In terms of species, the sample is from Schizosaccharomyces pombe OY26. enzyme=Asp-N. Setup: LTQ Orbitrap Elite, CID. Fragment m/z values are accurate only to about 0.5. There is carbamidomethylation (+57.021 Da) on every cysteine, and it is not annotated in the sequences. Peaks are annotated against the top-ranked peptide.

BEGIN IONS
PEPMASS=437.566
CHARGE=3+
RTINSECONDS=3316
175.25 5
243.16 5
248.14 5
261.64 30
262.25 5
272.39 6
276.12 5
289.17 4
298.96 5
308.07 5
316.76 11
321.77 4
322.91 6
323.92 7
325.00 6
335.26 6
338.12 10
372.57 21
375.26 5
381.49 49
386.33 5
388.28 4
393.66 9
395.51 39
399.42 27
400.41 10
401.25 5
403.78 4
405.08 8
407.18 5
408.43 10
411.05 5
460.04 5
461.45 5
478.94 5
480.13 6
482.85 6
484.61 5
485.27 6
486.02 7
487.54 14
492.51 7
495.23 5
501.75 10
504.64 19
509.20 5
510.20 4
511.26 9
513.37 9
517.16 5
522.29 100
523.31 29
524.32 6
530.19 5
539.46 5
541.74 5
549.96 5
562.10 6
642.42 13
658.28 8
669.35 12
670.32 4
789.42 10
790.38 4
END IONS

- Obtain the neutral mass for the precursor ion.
  A neutral mass of 1309.676 Da follows from (m/z − 1.00728) × 3.

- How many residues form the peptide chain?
  Peptide length = 10 residues.

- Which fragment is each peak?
  - 338.12: y2 +YR
- 522.29: y4 +PS
- 261.64: y4++
- 669.35: y5 +F
- 335.26: y5++
- 513.37: b4
- 642.42: b5 +E
- 321.77: b5++
- 789.42: b6 +F
- 395.51: b6++
- 487.54: b8++ +PS
- 407.18: y3-H2O
- 511.26: y8-H2O++
- 399.42: y9+++ or y6++
- 523.31: y4 13C
- 670.32: y5 13C
- 790.38: b6 13C

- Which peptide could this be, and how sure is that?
  DRKIEFPSYR 99%

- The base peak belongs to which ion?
  What appears at m/z 522.29 is y4, namely the last 4 residues (PSYR), charge 1+.

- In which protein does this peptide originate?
  26S proteasome regulatory subunit 6B homolog (rpt3, O74894), residues 297 to 306.